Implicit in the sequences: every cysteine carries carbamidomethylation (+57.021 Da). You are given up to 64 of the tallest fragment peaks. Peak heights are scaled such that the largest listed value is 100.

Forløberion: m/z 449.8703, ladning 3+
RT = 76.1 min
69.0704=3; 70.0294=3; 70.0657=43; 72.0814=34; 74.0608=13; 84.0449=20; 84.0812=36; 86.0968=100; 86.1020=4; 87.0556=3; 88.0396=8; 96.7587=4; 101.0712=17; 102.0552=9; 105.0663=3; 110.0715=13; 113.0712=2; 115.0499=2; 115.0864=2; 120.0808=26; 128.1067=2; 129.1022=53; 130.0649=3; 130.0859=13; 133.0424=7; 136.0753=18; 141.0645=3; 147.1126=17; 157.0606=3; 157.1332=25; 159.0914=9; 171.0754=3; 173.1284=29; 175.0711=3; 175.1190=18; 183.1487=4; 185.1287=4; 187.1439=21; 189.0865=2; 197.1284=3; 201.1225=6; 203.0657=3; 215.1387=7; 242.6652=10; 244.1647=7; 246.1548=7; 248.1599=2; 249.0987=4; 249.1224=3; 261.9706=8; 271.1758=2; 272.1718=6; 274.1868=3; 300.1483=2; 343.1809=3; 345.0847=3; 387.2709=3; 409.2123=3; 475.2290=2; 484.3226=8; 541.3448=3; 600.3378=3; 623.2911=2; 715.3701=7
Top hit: DSCQGDSGGPLVR (secure, 99%)
Mods: only the fixed ones
Chemical formula: C52H86N18O22S
Precursor mass error: +0.4 ppm
Share of listed intensity explained: 41%
Backbone bonds with an ion: 6 of 12
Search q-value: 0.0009
Matched peaks: 70.0657 (immonium P) | 72.0814 (immonium V) | 84.0449 (immonium Q-NH3) | 86.0968 (immonium L/I) | 88.0396 (a1) | 101.0712 (immonium Q) | 133.0424 (immonium C(cam)) | 175.0711 (a2) | 175.1190 (y1) | 203.0657 (b2) | 242.6652 (y4++) | 271.1758 (y5++) | 274.1868 (y2) | 345.0847 (b3-H2O) | 387.2709 (y3) | 484.3226 (y4) | 541.3448 (y5)

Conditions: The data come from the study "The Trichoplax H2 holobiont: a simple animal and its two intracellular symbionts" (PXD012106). The sample derives from Trichoplax sp. H2. Sample conditions: material: whole animals. Proteolysis was carried out with trypsin. Spectra were recorded on Q Exactive using HCD fragmentation.